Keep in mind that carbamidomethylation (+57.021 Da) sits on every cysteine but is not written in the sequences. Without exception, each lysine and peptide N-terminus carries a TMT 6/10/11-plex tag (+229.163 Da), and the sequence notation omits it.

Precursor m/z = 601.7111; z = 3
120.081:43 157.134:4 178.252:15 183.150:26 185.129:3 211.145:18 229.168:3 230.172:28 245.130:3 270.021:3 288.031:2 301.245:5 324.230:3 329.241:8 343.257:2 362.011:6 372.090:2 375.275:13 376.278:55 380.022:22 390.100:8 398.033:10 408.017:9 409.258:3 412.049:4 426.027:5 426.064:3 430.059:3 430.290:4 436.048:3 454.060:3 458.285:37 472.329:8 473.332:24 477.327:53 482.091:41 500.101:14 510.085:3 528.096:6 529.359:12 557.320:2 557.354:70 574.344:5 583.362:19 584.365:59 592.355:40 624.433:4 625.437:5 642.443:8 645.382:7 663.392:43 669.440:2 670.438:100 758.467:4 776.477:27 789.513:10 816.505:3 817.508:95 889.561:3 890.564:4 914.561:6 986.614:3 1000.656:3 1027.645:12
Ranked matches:
1. IDVIFPLIADTK | low
2. VEVIFPIIADTK | very low
Observed mass: 1802.111 Da
Assigned peaks (top candidate): y1 (376.28), y2 (477.33), y3 (592.36), y4 (663.39), y5 (776.48), y6 (889.56), y7 (986.61), b1 (343.26), b2 (458.29), b3 (557.35), b4 (670.44), b5 (817.51), b6 (914.56), b7 (1027.65), y3-H2O (574.34), y4-H2O (645.38), y5-H2O (758.47), a2 (430.29), a3 (529.36), a4 (642.44), a5 (789.51), int. IA-CO (157.13), int. PL-CO (183.15), int. IA (185.13), int. PL (211.15), int. FP (245.13), int. PLI (324.23), immonium F (120.08), whole tag (230.17), y6 M+1 (890.56)

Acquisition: Species of origin: Desulfitobacterium hafniense DCB-2. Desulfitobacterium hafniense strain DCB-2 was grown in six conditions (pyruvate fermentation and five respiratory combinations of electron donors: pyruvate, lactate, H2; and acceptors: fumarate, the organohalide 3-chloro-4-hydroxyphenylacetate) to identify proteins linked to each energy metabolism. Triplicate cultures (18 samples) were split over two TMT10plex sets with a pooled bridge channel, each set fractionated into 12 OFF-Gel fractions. Experimental condition: strain: DCB-2; material: cells; extract: OFF-Gel peptide fraction; fraction: 01. The protease here was trypsin. Measured on Orbitrap Fusion Lumos (HCD).